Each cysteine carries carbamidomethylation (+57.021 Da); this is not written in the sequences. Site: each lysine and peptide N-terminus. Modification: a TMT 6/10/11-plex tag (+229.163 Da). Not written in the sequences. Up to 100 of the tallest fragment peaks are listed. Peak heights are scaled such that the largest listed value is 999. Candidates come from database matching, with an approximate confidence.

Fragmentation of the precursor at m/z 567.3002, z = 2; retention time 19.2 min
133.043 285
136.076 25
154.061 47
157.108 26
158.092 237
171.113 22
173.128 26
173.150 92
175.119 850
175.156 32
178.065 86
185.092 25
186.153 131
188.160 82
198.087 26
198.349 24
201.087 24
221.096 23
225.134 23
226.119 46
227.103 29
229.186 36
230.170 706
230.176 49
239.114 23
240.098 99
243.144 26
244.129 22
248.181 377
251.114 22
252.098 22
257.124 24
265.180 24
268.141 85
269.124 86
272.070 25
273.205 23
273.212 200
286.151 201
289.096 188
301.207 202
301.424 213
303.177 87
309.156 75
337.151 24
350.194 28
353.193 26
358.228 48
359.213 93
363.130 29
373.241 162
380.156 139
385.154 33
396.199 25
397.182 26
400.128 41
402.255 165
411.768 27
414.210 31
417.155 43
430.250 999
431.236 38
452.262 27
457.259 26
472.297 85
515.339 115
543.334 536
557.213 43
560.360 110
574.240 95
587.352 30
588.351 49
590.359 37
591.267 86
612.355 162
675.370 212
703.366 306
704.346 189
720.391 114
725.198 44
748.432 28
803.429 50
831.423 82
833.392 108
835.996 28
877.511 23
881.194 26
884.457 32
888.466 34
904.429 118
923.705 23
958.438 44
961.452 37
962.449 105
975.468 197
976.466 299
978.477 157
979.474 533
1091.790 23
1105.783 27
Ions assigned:
430.250: b2
175.119: y1
230.170: tag ion
543.334: b3
703.366: b4
133.043: Imm-C(cam)
158.092: y1-17
675.370: a4
301.207: b1
286.151: y2-17
273.212: a1
704.346: y5
289.096: CQ internal
402.255: a2
515.339: a3
833.392: y6
574.240: y4-17
303.177: y2
591.267: y4
831.423: b5
803.429: a5
417.155: CQQ internal
431.236: y3
414.210: y3-17
157.108: y1-18
257.124: QQ internal
Best match: AELCQQR
P(correct): 99%
Mods: only the fixed ones | Calculated monoisotopic mass: 1132.5862 Da | Error: -0.3 ppm | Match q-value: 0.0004 | Protein match: Rho GTPase-activating protein 22 (Arhgap22, Q8BL80) | Residues: 612-618

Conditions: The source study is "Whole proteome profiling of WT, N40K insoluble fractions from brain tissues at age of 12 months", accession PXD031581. In terms of species, the sample is from Mus musculus. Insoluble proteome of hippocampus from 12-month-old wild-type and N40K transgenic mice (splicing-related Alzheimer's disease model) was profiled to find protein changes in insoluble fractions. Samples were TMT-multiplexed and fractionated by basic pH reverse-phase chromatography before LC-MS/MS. Experimental condition: run type: fraction series; material: hippocampus; time: 12 months of age; extract: RIPA-insoluble fraction (8 M urea, 2% SDS); tmt mix: wild type and N40K transgenic; fraction: 29. The sample was digested using trypsin. Fragment spectra were generated by HCD and measured on Q Exactive HF.